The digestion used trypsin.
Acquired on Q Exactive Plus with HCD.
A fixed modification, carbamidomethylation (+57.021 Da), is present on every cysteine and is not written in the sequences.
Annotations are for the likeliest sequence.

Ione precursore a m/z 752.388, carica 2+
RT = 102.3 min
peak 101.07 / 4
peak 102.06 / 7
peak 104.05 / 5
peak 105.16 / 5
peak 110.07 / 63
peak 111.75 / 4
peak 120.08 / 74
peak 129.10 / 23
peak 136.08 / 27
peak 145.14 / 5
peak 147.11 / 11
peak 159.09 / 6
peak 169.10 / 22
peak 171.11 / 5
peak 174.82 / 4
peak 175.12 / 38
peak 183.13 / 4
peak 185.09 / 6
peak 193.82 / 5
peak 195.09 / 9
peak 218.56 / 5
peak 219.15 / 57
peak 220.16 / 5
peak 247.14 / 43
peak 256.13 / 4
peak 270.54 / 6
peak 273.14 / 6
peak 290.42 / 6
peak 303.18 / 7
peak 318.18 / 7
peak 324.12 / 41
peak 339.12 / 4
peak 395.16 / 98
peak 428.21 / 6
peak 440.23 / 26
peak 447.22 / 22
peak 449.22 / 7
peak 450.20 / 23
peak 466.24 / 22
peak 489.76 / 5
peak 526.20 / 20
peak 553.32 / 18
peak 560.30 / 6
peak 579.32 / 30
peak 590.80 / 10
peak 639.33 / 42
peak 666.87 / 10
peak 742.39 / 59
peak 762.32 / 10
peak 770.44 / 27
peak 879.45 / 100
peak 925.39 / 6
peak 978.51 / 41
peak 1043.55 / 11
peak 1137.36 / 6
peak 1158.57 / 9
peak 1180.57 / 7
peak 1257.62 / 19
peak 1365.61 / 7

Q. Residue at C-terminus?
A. Lysine, symbol K.

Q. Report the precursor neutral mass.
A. 1502.761 Da, from (m/z − 1.00728) × 2.

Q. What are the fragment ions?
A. y1 147.11 | y3 318.18 | y4 447.22 | y5 560.30 | y7 770.44 | y10 1043.55 | y11 1158.57 | y12 1257.62 | b2 247.14 | y1-H2O 129.10 | a2 219.15 | E immonium 102.06 | F immonium 120.08

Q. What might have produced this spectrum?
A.
  FVVDGDTPLIENGK (prob. 99%)

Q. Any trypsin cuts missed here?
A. None.